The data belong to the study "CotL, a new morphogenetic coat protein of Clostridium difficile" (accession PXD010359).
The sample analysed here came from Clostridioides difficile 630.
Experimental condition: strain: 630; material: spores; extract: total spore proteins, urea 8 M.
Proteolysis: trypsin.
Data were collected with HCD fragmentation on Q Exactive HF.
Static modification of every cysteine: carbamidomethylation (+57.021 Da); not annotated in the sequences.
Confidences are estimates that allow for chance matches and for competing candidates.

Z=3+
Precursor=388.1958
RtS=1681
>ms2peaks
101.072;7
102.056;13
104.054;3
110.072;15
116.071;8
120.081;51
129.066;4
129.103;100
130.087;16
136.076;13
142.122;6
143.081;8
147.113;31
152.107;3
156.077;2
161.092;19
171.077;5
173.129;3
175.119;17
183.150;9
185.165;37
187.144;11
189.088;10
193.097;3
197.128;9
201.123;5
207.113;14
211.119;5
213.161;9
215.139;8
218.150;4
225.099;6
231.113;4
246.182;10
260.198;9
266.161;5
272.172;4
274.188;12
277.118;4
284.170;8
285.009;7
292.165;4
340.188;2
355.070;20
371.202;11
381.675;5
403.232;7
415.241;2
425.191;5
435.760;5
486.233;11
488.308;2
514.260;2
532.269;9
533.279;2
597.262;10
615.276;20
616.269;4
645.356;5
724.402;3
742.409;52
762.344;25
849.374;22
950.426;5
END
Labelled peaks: 147.113 y1, 284.170 y2, 371.202 y3, 486.233 y4, 615.276 y5, 762.344 y6, 381.675 y6²⁺, 849.374 y7, 425.191 y7²⁺, 950.426 y8, 213.161 b2, 129.103 y1-H2O, 130.087 y1-NH3, 266.161 y2-H2O, 597.262 y5-H2O, 185.165 a2, 102.056 imm. E, 110.072 imm. H, 120.081 imm. F
Match: VLTSFEDSHK (99%)
Formula: C51H79N13O18
Species: Clostridioides difficile
Precursor neutral mass: 1161.566 Da
Residues whose order the peaks leave open: V1-L2